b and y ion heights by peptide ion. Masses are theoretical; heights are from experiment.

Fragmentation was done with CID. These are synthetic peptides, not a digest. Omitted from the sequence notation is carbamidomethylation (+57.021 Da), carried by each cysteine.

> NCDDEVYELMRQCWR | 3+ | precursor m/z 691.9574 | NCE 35
261.118 3 y3++
275.081 59 b2
325.147 2 y4++
361.198 10 y2
390.108 11 b3
403.198 24 y5++
468.718 36 y6++
505.135 17 b4
521.229 8 y3
525.260 61 y7++
589.781 62 y8++
634.177 25 b5
649.287 28 y4
671.313 372 y9++
713.292 7 b11++
720.847 191 y10++
733.246 16 b6
777.322 23 b12++
785.369 100 y11++
805.389 3 y5
842.882 250 y12++
857.337 5 b13++
896.309 9 b7
900.396 999 y13++
936.429 4 y6
950.377 8 b14++
980.411 77 y14++
1025.352 5 b8
1049.513 1 y7
1138.436 7 b9
1178.556 1 y8
1269.476 1 b10

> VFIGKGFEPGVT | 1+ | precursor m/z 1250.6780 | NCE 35
360.228 2 b3
373.208 8 y4
417.250 12 b4
502.251 5 y5
545.345 47 b5
602.366 39 b6
649.319 1 y6
706.341 6 y7
749.434 127 b7
834.436 50 y8
878.477 999 b8
891.457 127 y9
975.530 25 b9
1004.541 90 y10
1032.551 43 b10
1131.620 745 b11
1151.609 9 y11

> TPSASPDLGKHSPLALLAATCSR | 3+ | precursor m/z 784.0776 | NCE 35
262.118 16 y4++
262.151 16 y2
286.140 19 b3
333.155 19 y6++
357.177 62 b4
422.182 107 y3
444.209 145 b5
481.758 24 y9++
523.229 348 y4
538.300 40 y10++
541.262 67 b6
546.278 41 b11++
586.826 131 y11++
589.794 178 b12++
594.266 564 y5
630.342 102 y12++
638.320 228 b13++
656.289 291 b7
665.304 927 y6
694.862 179 b14++
698.872 154 y13++
730.381 491 b15++
762.919 333 y14++
769.373 491 b8
778.388 440 y7
791.430 50 y15++
826.394 34 b9
843.465 999 b17++
847.972 390 y16++
878.983 763 b18++
891.472 225 y8
905.486 143 y17++
914.502 342 b19++
954.012 577 y18++
954.489 426 b10
962.509 216 y9
965.026 195 b20++
997.528 503 y19++
1033.047 205 y20++
1045.041 157 b21++
1075.593 126 y10
1076.563 536 y21++
1088.557 82 b22++
1091.548 71 b11
1172.646 382 y11
1178.580 114 b12
1259.678 91 y12
1388.717 3 b14
1396.737 31 y13
1459.754 6 b15
1572.838 7 b16
1685.922 2 b17

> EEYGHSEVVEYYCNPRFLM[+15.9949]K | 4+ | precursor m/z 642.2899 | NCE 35
204.120 1 y3++
259.092 6 b2
294.148 2 y2
352.138 1 b6++
361.181 3 y8+++
404.231 36 y6++
415.535 35 y9+++
416.659 9 b7++
422.156 3 b3
461.252 45 y7++
466.193 11 b8++
469.890 97 y10+++
479.177 4 b4
512.904 64 y11+++
515.727 25 b9++
541.268 161 y8++
545.927 302 y12+++
554.301 15 y4
578.950 21 y13+++
580.249 36 b10++
616.236 9 b5
622.799 349 y9++
661.780 11 b11++
671.620 3 b16+++
696.661 2 y16+++
703.268 4 b6
704.331 748 y10++
710.402 7 y5
720.642 7 b17+++
743.312 9 b12++
758.337 3 b18+++
768.852 999 y11++
770.022 281 y18+++
807.349 5 b19+++
807.455 5 y6
813.037 17 y19+++
818.387 234 y12++
832.311 6 b7
867.921 32 y13++
880.349 8 b14++
921.497 1 y7
928.875 3 b15++
931.379 24 b8
932.442 10 y14++
975.958 1 y15++
1030.448 7 b9
1044.488 2 y16++
1080.460 1 b17++
1081.528 4 y8
1154.530 2 y18++
1159.490 4 b10
1322.554 1 b11

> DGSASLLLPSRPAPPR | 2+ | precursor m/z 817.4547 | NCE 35
260.088 1 b3
272.172 2 y2
331.125 1 b4
369.224 19 y3
418.157 2 b5
439.254 11 y8++
440.262 3 y4
495.796 24 y9++
531.241 8 b6
537.314 64 y5
549.301 1 b11++
552.338 11 y10++
608.880 13 y11++
633.346 3 b13++
644.325 20 b7
652.396 13 y12++
681.872 1 b14++
687.914 12 y13++
693.415 4 y6
730.399 2 b15++
731.430 11 y14++
757.409 8 b8
759.941 999 y15++
780.448 5 y7
854.462 1 b9
877.500 48 y8
941.494 1 b10
990.584 14 y9
1097.595 31 b11
1103.668 9 y10
1194.648 1 b12
1216.752 2 y11
1265.685 34 b13
1303.784 2 y12
1362.738 8 b14
1459.790 8 b15
1461.854 1 y14

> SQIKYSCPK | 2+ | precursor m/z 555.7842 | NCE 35
216.098 560 b2
244.166 143 y2
246.118 1 y4++
310.674 3 b5++
327.649 3 y5++
329.182 182 b3
391.697 34 y6++
404.196 87 y3
434.205 5 b7++
448.239 230 y7++
457.277 26 b4
482.731 5 b8++
491.228 282 y4
512.268 26 y8++
620.340 105 b5
654.292 999 y5
707.372 52 b6
782.387 803 y6
867.403 157 b7
895.471 595 y7
964.456 11 b8

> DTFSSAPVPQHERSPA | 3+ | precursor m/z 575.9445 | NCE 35
187.108 9 y2
217.082 114 b2
274.140 6 y3
280.145 1 y5++
348.675 8 y6++
364.150 56 b3
430.241 7 y4
451.182 145 b4
461.230 160 y8++
510.765 16 y9++
538.214 134 b5
559.283 999 y5
559.291 999 y10++
594.810 409 y11++
609.251 177 b6
638.326 598 y12++
681.842 927 y13++
696.342 14 y6
755.376 785 y14++
770.363 23 b14++
805.373 36 b8
818.889 30 b15++
824.401 5 y7
902.425 2 b9
921.454 23 y8
1020.522 1 y9
1030.484 1 b10
1117.575 2 y10
1275.644 1 y12
1362.676 1 y13

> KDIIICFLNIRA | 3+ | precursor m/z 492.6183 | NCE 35
179.110 1 b3++
180.124 1 y3++
237.145 28 y4++
244.129 9 b2
246.156 68 y2
292.194 54 b5++
293.687 148 y5++
357.213 29 b3
359.240 224 y3
367.221 156 y6++
372.210 261 b6++
445.744 318 b7++
447.237 479 y7++
470.297 203 b4
473.283 999 y4
502.286 215 b8++
503.779 121 y8++
559.307 148 b9++
560.321 46 y9++
583.381 362 b5
586.367 382 y5
615.849 67 b10++
674.376 9 y11++
693.900 244 b11++
733.436 339 y6
743.412 213 b6
890.480 272 b7
893.466 29 y7
1003.565 21 b8
1006.550 2 y8
1117.607 5 b9
1119.634 2 y9

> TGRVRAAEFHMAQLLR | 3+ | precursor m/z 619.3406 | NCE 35
175.119 44 y1
201.147 14 y3++
265.176 8 y4++
285.677 156 b5++
288.203 84 y2
315.178 62 b3
321.196 25 b6++
356.714 56 b7++
366.215 37 y6++
401.287 88 y3
414.246 21 b4
421.236 464 b8++
434.745 183 y7++
494.770 202 b9++
508.279 303 y8++
529.346 182 y4
563.299 760 b10++
570.347 56 b5
572.800 46 y9++
600.383 768 y5
608.319 664 y10++
628.819 55 b11++
641.384 35 b6
643.837 50 y11++
664.338 263 b12++
712.421 46 b7
721.888 13 y12++
728.367 603 b13++
731.423 784 y6
771.422 434 y13++
784.909 687 b14++
841.451 999 b15++
841.464 999 b8
868.482 268 y7
877.983 20 y15++
988.532 27 b9
1015.551 262 y8
1125.591 13 b10
1144.593 22 y9
1215.630 19 y10
1286.667 16 y11
1327.669 4 b12
1455.727 2 b13

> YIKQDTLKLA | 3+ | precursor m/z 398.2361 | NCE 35
166.121 2 y3++
203.128 24 b3++
203.139 24 y2
222.663 11 y4++
267.158 21 b4++
273.186 43 y5++
277.155 235 b2
324.671 175 b5++
330.700 13 y6++
331.234 88 y3
375.195 313 b6++
405.250 28 b3
431.737 14 b7++
444.318 352 y4
458.777 999 y8++
495.785 37 b8++
515.319 269 y9++
533.308 16 b4
545.366 119 y5
552.327 182 b9++
648.335 43 b5
660.393 36 y6
749.383 17 b6
788.451 14 y7
862.467 5 b7
990.562 4 b8

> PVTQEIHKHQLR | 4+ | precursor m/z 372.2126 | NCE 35
144.605 1 y2++
175.119 64 y1
197.128 189 b2
208.634 45 y3++
273.496 205 y6+++
277.164 261 y4++
288.203 96 y2
298.176 40 b3
311.843 999 b8+++
341.211 174 y5++
354.205 36 y8+++
357.530 95 b9+++
403.214 34 b7++
416.262 235 y3
426.235 100 b4
437.910 31 b11+++
466.283 259 y7++
467.261 155 b8++
530.804 253 y8++
535.791 40 b9++
553.320 239 y4
555.277 376 b5
594.833 129 y9++
599.820 2 b10++
645.357 213 y10++
656.362 1 b11++
668.361 14 b6
681.415 49 y5
805.420 5 b7
818.474 5 y6
931.558 1 y7
933.515 3 b8
1070.574 1 b9

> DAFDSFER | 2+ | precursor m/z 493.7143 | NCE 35
175.119 42 y1
187.071 279 b2
304.162 69 y2
334.140 282 b3
400.682 653 y6++
436.201 25 y7++
449.167 165 b4
451.230 145 y3
536.199 76 b5
538.262 319 y4
653.289 844 y5
683.267 25 b6
800.357 999 y6
812.310 65 b7
871.394 3 y7